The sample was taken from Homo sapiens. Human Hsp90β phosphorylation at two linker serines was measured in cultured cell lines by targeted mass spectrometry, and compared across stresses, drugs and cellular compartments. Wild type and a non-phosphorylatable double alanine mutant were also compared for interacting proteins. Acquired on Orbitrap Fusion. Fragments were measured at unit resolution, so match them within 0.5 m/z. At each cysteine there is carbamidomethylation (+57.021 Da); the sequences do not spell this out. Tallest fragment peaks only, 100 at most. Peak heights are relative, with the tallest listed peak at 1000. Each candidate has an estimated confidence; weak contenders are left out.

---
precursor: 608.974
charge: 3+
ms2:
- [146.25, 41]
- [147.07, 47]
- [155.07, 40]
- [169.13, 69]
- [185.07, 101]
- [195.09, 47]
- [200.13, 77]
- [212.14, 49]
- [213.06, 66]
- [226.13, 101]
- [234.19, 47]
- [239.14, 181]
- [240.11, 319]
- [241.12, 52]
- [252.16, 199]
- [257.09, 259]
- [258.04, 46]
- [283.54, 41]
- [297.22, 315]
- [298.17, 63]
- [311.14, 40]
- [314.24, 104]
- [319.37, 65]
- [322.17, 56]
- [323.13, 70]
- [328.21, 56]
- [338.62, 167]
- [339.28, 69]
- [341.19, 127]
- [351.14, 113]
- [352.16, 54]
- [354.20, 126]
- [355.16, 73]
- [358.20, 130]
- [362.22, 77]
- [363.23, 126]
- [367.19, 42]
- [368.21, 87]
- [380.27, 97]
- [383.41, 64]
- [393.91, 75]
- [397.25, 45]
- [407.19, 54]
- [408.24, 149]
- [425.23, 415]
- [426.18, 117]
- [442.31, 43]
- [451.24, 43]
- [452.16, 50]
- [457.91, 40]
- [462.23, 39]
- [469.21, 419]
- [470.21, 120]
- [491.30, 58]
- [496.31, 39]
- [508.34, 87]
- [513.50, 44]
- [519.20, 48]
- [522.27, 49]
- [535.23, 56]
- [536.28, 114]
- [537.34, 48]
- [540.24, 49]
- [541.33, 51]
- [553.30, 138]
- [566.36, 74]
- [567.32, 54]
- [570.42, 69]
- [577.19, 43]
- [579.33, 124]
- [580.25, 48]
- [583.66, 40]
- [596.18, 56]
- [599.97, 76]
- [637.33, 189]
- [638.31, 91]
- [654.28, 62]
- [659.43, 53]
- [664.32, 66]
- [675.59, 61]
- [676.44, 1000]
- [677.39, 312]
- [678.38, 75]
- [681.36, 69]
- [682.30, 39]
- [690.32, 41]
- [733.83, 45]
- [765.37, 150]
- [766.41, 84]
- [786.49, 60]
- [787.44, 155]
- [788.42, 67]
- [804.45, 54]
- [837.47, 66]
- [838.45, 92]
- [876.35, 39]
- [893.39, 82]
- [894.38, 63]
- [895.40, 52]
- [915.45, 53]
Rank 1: DPQQPAQQQQPAQQPK(+8.01)
Confidence: 99%
Not ruled out: none in contention
Monoisotopic mass: 1823.9006 Da | Explained intensity: 42% | Bonds covered: 13 of 15 | Source protein: Cyclin-K (CCNK, O75909) | Position in protein: 306-321 | Taxon: Homo sapiens | Observed mass: 1823.900 Da
Identified fragments: 155.07 [y1] | 185.07 [a2] | 195.09 [b2-H2O] | 213.06 [b2] | 234.19 [y2-H2O] | 252.16 [y2] | 323.13 [b3-H2O] | 338.62 [y6++] | 341.19 [b3] | 363.23 [y3-NH3] | 380.27 [y3] | 451.24 [b4-H2O] | 452.16 [b4-NH3] | 469.21 [b4] | 470.21 [b4 isotope] | 491.30 [y4-NH3] | 508.34 [y4] | 579.33 [y5] | 580.25 [y5 isotope] | 637.33 [b6] | 638.31 [b6 isotope] | 676.44 [y6] | 677.39 [y6 isotope] | 765.37 [b7] | 766.41 [b7 isotope] | 786.49 [y7-H2O] | 787.44 [b14++ or y7-NH3] | 804.45 [y7] | 893.39 [b8]